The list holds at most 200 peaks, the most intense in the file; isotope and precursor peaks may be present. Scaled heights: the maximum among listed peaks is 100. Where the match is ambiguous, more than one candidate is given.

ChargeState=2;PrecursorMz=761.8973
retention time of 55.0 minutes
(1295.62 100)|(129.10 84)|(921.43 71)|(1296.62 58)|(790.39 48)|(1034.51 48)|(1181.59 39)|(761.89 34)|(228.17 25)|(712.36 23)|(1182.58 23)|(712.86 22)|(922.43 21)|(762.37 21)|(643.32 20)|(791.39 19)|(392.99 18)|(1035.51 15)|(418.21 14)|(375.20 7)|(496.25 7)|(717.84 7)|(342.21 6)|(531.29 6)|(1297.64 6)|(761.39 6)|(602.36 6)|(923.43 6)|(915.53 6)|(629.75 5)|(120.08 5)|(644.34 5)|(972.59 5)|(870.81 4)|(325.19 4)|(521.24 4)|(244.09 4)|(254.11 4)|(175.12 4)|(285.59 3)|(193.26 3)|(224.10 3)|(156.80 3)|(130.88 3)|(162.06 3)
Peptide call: VKNFLMFFSFSR (almost certain, 99%)
Elemental formula: C74H107N17O16S
Cleavages seen: 9 of 11
Protein: UDP-glucuronosyltransferase 3A1 (UGT3A1, Q6NUS8)
Protein positions: 201-212
Neutral mass: 1521.780 Da
Stretches of unproven order: S9-S11
Ions assigned: 175.12 y1, 496.25 y4, 643.32 y5, 790.39 y6, 921.43 y7, 1034.51 y8, 1295.62 y10, 712.36 y11++, 228.17 b2, 342.21 b3, 602.36 b5, 325.19 b3-NH3, 761.89 prec++, 375.20 NFL internal, 120.08 Imm-F, 712.86 y11++ M+1, 791.39 y6 M+1, 922.43 y7 M+1, 923.43 y7 M+2, 1035.51 y8 M+1, 1296.62 y10 M+1

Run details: This one is from Homo sapiens. Digestion protease: trypsin. The fragments were produced by HCD.